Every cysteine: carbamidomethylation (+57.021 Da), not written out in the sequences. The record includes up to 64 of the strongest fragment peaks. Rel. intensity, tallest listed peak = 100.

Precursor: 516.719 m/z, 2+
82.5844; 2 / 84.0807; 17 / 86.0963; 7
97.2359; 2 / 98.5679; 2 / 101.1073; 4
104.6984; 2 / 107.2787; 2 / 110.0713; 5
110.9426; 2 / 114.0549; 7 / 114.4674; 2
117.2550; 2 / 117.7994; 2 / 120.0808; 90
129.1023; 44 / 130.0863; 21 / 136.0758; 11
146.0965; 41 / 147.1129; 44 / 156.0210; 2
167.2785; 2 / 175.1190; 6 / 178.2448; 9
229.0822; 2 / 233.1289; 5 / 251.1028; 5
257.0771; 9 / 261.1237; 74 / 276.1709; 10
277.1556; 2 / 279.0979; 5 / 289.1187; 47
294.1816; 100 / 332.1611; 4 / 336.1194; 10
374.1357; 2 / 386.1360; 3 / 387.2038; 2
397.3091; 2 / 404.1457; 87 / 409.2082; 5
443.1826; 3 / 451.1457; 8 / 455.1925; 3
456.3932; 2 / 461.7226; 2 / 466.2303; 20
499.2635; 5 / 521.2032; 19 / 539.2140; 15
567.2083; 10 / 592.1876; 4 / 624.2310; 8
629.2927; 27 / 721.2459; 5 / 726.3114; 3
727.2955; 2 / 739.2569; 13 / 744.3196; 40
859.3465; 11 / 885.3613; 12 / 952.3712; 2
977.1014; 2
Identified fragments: 294.1816 = y2, 120.0808 = imm. F, 404.1457 = b3, 261.1237 = a2, 289.1187 = b2, 147.1129 = y1, 129.1023 = y1-H2O, 146.0965 = a1, 744.3196 = y6, 629.2927 = y5, 130.0863 = y1-NH3, 466.2303 = y4, 84.0807 = imm. K-NH3, 539.2140 = a4, 739.2569 = b6, 859.3465 = y7, 136.0758 = imm. Y, 276.1709 = y2-H2O, 336.1194 = int DYG, 567.2083 = b4, 451.1457 = int DDYG, 624.2310 = b5, 279.0979 = int DY, 251.1028 = int DY-CO, 721.2459 = b6-H2O, 409.2082 = y3, 101.1073 = imm. K, 386.1360 = b3-H2O, 726.3114 = y6-H2O, 277.1556 = y2-NH3, 727.2955 = y6-NH3
Best match: [Delta:H(2)C(2)]-FDDYGDFK
Confidence in the match: 85%
Modified residues: an acetaldehyde adduct on the N-terminus | Matched intensity: 86% | Cleavages seen: 7 of 7 | Neutral mass: 1031.423 Da | Order taken from the database: none

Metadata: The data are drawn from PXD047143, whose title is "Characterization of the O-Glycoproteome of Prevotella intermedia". Taxon: Prevotella intermedia ATCC 25611 = DSM 20706. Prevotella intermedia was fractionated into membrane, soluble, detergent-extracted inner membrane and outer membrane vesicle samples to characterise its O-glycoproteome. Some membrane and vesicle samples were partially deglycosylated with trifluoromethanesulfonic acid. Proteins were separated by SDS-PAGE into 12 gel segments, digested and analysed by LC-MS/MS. Conditions of this sample: strain: ATCC 25611. Digest: trypsin. Mass spectrometer used: Orbitrap Fusion Lumos.